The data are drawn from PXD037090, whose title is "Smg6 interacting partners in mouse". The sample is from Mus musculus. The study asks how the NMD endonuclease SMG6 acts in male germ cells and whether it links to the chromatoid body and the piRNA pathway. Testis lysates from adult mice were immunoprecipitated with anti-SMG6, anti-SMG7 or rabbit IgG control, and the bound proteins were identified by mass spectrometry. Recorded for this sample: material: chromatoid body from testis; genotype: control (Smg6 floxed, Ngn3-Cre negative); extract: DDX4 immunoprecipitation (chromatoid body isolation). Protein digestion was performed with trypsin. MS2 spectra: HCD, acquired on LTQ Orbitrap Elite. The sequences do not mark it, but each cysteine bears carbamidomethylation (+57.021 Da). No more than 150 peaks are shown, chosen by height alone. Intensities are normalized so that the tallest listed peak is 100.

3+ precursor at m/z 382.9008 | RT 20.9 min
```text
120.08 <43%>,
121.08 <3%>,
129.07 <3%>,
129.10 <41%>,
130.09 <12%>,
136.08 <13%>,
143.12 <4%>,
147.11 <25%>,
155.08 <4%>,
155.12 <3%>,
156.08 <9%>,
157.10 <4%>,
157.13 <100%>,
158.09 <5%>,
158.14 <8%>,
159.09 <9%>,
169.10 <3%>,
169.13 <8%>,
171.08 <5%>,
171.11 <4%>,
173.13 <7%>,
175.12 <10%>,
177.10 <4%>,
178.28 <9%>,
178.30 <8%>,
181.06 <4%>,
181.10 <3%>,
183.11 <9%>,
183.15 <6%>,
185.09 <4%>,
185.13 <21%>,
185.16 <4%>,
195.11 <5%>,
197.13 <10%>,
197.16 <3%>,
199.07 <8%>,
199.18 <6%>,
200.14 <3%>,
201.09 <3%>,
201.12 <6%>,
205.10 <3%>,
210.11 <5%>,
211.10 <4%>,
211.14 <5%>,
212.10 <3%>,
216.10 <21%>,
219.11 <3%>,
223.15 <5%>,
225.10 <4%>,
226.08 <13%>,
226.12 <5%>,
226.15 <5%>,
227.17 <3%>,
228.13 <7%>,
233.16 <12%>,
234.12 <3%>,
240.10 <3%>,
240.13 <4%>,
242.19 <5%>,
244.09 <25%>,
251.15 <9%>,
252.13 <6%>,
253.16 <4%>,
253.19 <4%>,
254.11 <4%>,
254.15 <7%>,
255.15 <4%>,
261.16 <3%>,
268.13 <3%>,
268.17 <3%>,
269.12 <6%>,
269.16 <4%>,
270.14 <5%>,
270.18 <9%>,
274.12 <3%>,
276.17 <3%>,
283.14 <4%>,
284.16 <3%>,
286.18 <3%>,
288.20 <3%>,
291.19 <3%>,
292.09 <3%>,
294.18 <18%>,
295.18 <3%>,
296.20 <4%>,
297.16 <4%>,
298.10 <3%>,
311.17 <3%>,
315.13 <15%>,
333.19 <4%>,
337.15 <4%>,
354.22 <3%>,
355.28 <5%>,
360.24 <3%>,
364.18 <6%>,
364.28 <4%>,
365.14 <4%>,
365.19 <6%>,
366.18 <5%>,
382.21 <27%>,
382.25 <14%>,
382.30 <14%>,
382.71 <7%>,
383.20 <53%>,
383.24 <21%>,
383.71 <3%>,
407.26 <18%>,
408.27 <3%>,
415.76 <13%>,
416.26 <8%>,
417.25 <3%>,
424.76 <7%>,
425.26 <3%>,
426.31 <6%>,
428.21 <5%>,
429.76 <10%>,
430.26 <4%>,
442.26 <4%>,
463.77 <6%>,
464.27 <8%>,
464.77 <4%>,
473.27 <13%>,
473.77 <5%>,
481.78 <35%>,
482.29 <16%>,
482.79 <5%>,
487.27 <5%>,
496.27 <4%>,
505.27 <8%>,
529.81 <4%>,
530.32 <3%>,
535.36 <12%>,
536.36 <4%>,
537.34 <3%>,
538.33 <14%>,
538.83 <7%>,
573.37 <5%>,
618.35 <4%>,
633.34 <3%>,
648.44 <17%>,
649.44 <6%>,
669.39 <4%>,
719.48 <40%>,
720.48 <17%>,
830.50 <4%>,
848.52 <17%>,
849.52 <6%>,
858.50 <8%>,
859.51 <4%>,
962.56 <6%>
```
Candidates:
1) ALNEALKLFK (confidence 0.99)
PTMs: none
Monoisotopic mass: 1145.6808 Da
Error: -0.2 ppm
Bond coverage: 9 of 9
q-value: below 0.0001
Source protein: Alanine--tRNA ligase, cytoplasmic (Aars1, Q8BGQ7)
Organism: Mus musculus
Precursor neutral mass: 1145.681 Da
Stretches of unproven order: none
Peak assignments:
  157.13 a(2)
  120.08 imm. F
  129.10 y(1)-H2O
  719.48 y(6)
  481.78 y(8)++
  147.11 y(1)
  244.09 internal NE
  216.10 internal NE-CO
  185.13 b(2)
  407.26 y(3)
  294.18 y(2)
  848.52 y(7)
  720.48 y(6) isotope
  648.44 y(5)
  482.29 y(8)++ isotope
  315.13 internal NEA
  538.33 y(9)++
  415.76 y(7)-H2O++
  473.27 y(8)-NH3++
  226.08 internal NE-H2O
  130.09 y(1)-NH3
  535.36 y(4)
  233.16 internal LF-CO
  416.26 y(7)-H2O++ isotope
  158.14 a(2) isotope
  228.13 internal LN
  424.76 y(7)++
  538.83 y(9)++ isotope
  426.31 internal ALKL
  649.44 y(5) isotope
  849.52 y(7) isotope
  962.56 y(8)
  428.21 b(4)
  473.77 y(8)-NH3++ isotope
  482.79 y(8)++ 2nd isotope
  242.19 internal LK
  536.36 y(4) isotope
  830.50 y(7)-H2O
  529.81 y(9)-NH3++
  442.26 internal EALK
  121.08 imm. F isotope
  360.24 y(6)++
  408.27 y(3) isotope
  295.18 y(2) isotope
  425.26 y(7)++ isotope
  261.16 internal LF
  276.17 y(2)-H2O
  201.09 internal EA
  200.14 internal LN-CO